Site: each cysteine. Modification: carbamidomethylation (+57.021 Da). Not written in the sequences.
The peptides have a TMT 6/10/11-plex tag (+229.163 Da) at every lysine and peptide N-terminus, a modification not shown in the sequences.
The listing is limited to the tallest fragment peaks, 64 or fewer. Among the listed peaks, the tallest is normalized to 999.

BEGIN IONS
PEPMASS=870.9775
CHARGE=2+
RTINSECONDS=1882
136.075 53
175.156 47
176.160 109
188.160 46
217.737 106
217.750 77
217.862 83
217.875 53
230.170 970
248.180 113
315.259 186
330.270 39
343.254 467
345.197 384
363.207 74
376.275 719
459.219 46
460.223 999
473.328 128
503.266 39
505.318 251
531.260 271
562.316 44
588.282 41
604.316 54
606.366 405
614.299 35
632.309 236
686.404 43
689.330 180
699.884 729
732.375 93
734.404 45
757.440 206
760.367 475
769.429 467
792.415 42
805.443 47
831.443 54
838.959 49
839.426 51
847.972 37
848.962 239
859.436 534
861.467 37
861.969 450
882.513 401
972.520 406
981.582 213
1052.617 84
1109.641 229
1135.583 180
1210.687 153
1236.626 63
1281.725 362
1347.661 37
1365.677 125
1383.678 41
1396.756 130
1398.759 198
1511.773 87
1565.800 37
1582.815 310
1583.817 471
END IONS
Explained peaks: {"y1 +K": 376.275, "y2 +E": 505.318, "y3 +T": 606.366, "y4 +Y": 769.429, "y5 +L": 882.513, "y6 +V": 981.582, "y7 +A": 1052.617, "y8 +G": 1109.641, "y9 +T": 1210.687, "y10 +A": 1281.725, "y11 +D": 1396.756, "b1 +D": 345.197, "b2 +D": 460.223, "b3 +A": 531.260, "b4 +T": 632.309, "b5 +G": 689.330, "b6 +A": 760.367, "b7 +V": 859.436, "b8 +L": 972.520, "b9 +Y": 1135.583, "b10 +T": 1236.626, "b11 +E": 1365.677, "b4-H2O": 614.299, "b11-H2O": 1347.661, "a3": 503.266, "a4": 604.316, "a6": 732.375, "a7": 831.443, "p-H2O++": 861.969, "imm. Y": 136.075, "cleaved tag": 230.170}
Best candidate: DDATGAVLYTEK (prob. 99%)
Mods: only the fixed ones | Formula: C71[13C]8H127N15[15N]2O26 | Bond coverage: 11 of 11 | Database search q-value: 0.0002 | Protein: Formate dehydrogenase (DQK91_15335, A0A6P1ZEJ8) | Protein positions: 97-108 | Neutral mass: 1739.940 Da | Order not shown by the fragments: none

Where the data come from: The material is from Oceanidesulfovibrio marinus. The sample: run type: fraction series; strain: CS1; material: cells. Digestion was done with trypsin. Spectra were recorded on Q Exactive Plus using HCD fragmentation.